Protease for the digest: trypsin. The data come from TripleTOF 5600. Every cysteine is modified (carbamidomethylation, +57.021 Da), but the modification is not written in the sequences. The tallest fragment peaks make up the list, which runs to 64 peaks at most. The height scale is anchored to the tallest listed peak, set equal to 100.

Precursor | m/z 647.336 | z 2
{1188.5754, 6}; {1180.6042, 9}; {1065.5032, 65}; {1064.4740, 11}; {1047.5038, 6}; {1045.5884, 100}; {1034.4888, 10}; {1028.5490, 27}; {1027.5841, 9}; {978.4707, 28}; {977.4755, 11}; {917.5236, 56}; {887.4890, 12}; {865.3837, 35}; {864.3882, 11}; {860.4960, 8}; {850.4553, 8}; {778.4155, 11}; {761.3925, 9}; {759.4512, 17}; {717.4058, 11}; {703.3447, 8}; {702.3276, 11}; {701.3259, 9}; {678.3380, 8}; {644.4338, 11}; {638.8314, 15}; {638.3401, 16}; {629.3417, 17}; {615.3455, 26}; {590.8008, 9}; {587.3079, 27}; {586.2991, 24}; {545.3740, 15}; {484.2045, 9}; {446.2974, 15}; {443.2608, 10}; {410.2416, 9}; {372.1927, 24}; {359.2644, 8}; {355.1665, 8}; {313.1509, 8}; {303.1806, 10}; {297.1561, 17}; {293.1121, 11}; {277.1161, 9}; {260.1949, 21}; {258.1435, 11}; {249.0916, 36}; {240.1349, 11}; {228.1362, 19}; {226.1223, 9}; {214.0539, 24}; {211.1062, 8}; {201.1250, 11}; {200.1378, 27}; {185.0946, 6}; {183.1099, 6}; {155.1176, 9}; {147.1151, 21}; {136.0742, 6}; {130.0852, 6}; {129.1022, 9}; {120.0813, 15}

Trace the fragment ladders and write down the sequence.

Precursor neutral mass is 1292.657 Da (m/z 647.336, charge state 2+).

Stepping through the y ions from the C-terminus, beginning from water plus a proton (19.018):
y1 147.1151: +128.0973 = K
y2 260.1949: +113.0798 = L/I
y3 359.2644: +99.0695 = V
y4 446.2974: +87.0330 = S
y5 545.3740: +99.0766 = V
y6 644.4338: +99.0598 = V
y8 860.4960: +216.0622 = a gap that may be D + T, or E + S (this step gives no order)
y9 917.5236: +57.0276 = G
y10 1045.5884: +128.0648 = Q
Remaining mass between the last y ion and MH+: 248.08 = a gap that may be M(+15.99) + T (this step gives no order)

b ladder as read from the N-terminus, with a proton (1.007) as the base:
b2 249.0916: +248.0843 = a gap that may be M(+15.99) + T (this step gives no order)
b? 1034.4888: +785.3972 = an open gap
The gap from the last b ion to the whole peptide (MH+, less water) is 241.17, which corresponds to a gap that may be K + L/I (this step gives no order)

Partial sequence: {248.0843}QG{216.0622}VVSVLK. I and L are not distinguished.

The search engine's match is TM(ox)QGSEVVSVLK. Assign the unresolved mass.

248.0843 Da is TM(ox), whose residues add up to 248.083.
216.0622 Da is SE, whose residues add up to 216.075.
Its calculated mass is 1292.665 Da, and the precursor gives 1292.657.

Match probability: 90%
Assigned peaks:
y_1: 147.12
y_2: 260.19
y_3: 359.26
y_4: 446.30
y_5: 545.37
y_6: 644.43
y_8: 860.50
y_9: 917.52
y_10: 1045.59
b_2: 249.09
b_10: 1034.49
y_1-18: 129.10
y_1-17: 130.09
y_10-18: 1027.58
y_10-17: 1028.55
b_3-64: 313.15
precursor-18^2: 638.34
precursor-17^2: 638.83